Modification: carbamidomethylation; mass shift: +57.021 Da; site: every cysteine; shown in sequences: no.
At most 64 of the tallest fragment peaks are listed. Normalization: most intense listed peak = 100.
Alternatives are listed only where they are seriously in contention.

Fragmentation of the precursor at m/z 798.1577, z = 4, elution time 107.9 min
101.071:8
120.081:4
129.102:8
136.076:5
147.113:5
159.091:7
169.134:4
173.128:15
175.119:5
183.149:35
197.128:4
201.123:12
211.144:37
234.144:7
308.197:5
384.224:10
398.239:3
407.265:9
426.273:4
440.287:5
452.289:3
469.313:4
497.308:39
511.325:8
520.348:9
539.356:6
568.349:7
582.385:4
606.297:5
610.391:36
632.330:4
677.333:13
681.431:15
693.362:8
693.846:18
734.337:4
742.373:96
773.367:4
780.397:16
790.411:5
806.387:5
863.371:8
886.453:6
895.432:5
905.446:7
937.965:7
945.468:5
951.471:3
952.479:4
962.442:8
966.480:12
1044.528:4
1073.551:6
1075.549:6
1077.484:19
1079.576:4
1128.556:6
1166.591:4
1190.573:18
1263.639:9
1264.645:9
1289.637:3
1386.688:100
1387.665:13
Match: ISTSEEVAQVGTISANGDKQVGLDIAEAMQK
Reliability: very likely, 90%
Modified residues: none
Chemical formula: C133H225N37O51S
Monoisotopic mass: 3188.5871 Da
Precursor error: +4.6 ppm
Explained intensity: 15%
Cleavages seen: 10 of 30
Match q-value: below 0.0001
Precursor neutral mass: 3188.602 Da
Fragment annotation:
- 101.071: imm(Q)
- 129.102: y(1)-H2O
- 147.113: y(1)
- 173.128: a(2)
- 201.123: b(2)
- 606.297: y(5)
- 677.333: y(6)
- 790.411: y(7)
- 905.446: y(8)
- 937.965: y(18)(2+)
- 945.468: b(9)
- 1044.528: b(10)
- 1073.551: y(21)(2+)
- 1075.549: y(10)
- 1263.639: y(25)-NH3(2+)
Likely co-fragmented peptide: LPPVLDVEWNAESK, charge 2, m/z 798.91; its peaks: b(2) 211.144, y(2) 234.144, b(3) 308.197, b(4) 407.265, y(9) 1077.484, y(10) 1190.573, y(11) 1289.637

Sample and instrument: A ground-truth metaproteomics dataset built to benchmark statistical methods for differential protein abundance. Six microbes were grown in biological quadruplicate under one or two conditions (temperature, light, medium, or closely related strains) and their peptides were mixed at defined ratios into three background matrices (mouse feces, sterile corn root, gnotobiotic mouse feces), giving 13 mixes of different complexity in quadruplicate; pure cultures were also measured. Proteolysis: trypsin. For these measurements the instrument was Orbitrap Exploris 480 and fragmentation was done by HCD.